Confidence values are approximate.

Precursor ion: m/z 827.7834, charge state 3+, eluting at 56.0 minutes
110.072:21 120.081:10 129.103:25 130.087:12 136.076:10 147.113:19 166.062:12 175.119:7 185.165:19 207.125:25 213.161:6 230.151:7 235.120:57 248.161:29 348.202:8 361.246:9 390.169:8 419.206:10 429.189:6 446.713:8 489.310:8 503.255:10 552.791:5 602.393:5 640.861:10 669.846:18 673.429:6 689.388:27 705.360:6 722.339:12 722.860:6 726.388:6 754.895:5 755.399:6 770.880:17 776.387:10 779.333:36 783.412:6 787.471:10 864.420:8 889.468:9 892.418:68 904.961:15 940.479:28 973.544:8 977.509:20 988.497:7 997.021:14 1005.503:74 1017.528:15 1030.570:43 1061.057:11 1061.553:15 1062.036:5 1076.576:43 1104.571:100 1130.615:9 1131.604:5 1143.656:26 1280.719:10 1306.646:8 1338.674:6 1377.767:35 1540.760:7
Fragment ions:
y1 +K	147.113
y2 +T	248.161
y3 +I	361.246
y5 +LQ	602.393
y6 +A	673.429
y7 +N	787.471
y8 +W	973.544
y9 +G	1030.570
y10 +I	1143.656
y11 +H	1280.719
y11 2+	640.861
y12 +P	1377.767
y12 2+	689.388
b3 +RFD	419.206
b7	779.333
b7 2+	390.169
b8 +L	892.418
b8 2+	446.713
b9 +I	1005.503
b9 2+	503.255
b10 +V	1104.571
b10 2+	552.791
b12 +PH	1338.674
b12 2+	669.846
b13 2+ +I	726.388
b14 2+ +G	754.895
b16 2+ +WN	904.961
b17 2+ +A	940.479
b18 2+ +L	997.021
b19 2+ +Q	1061.057
y1-H2O	129.103
y1-NH3	130.087
y2-H2O	230.151
a8	864.420
a9	977.509
a10	1076.576
internal-IV-CO	185.165
internal-PH-CO	207.125
internal-IV	213.161
internal-PH	235.120
internal-PHI	348.202
internal-GWNA	429.189
imm(H)	110.072
imm(F)	120.081
b14 2+ isotope	755.399
b19 2+ isotope	1061.553
First choice: RFDSSEGLIVPHIGWNALQITK
How sure: near certain, 99%
Mods: none; Precursor mass error: +4.3 ppm; Cleavages seen: 16 of 21; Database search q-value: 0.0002; Residues the ladder does not order: R1-D3, S4-G7

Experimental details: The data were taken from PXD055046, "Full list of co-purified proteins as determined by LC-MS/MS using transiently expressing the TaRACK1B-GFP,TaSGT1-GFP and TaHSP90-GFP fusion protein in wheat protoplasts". The sample originates from Triticum aestivum. Conditions of this sample: material: protoplasts; genotype: transient expression of TaSGT1-GFP; treatment: bait TaSGT1-GFP; time: 16 h after transfection; extract: immunoprecipitation eluate. The enzyme used for digestion was trypsin. The experiment used HCD for fragmentation.